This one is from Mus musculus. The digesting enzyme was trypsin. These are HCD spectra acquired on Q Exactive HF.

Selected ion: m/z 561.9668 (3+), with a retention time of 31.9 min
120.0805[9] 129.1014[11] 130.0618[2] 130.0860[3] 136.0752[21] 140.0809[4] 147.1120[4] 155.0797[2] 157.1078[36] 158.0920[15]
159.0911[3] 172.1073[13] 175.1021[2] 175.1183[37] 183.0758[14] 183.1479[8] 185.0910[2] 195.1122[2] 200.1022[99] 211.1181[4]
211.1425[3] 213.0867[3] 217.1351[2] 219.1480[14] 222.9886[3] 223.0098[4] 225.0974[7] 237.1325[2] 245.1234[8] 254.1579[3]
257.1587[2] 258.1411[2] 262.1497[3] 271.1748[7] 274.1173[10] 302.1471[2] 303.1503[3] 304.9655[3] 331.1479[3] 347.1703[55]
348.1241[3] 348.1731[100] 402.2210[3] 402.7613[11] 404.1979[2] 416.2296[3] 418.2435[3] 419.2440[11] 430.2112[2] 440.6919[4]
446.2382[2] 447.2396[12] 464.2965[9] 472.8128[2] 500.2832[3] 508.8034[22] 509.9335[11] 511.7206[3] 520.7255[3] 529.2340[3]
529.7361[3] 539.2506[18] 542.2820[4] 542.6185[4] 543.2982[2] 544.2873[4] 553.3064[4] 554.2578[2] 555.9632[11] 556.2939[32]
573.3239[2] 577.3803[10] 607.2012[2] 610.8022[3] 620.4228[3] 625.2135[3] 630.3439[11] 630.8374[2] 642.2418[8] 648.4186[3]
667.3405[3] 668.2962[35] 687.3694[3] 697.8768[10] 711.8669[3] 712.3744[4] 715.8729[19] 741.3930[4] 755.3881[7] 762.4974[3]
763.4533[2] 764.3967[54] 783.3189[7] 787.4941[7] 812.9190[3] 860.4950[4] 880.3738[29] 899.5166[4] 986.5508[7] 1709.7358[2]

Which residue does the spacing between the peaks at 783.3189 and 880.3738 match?
gap=97.0549; residue=proline (P); residue mass=97.0528

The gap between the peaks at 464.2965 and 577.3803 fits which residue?
They sit 113.0838 apart, and that matches leucine or isoleucine (L/I) (residue mass 113.0841).

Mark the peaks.
Y immonium (136.0752), y1-H2O (157.1078), y1-NH3 (158.0920), y1 (175.1183), internal PL-CO (183.1479), internal PD-CO (185.0910), internal PP (195.1122), internal PL (211.1425), internal PD (213.0867), b2-NH3 (237.1325), y2-NH3 (245.1234), b2 (254.1579), y2 (262.1497), b7++ (402.7613), y8++ (440.6919), b4 (464.2965), b9-NH3++ (500.2832), b9++ (508.8034), y14+++ (509.9335), y5 (539.2506), y10++ (554.2578), prec-H2O+++ (555.9632), prec-NH3+++ (556.2939), b10++ (573.3239), b5 (577.3803), y11++ (610.8022), a6 (620.4228), b12++ (630.3439), b6 (648.4186), y12++ (667.3405), y6 (668.2962), b13++ (711.8669), b13++ isotope (712.3744), y13++ (715.8729), b14++ (755.3881), y14++ (764.3967), y7 (783.3189), b7-NH3 (787.4941), y8 (880.3738)

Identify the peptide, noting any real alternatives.
RPPLLARPDEGGYSR (99%)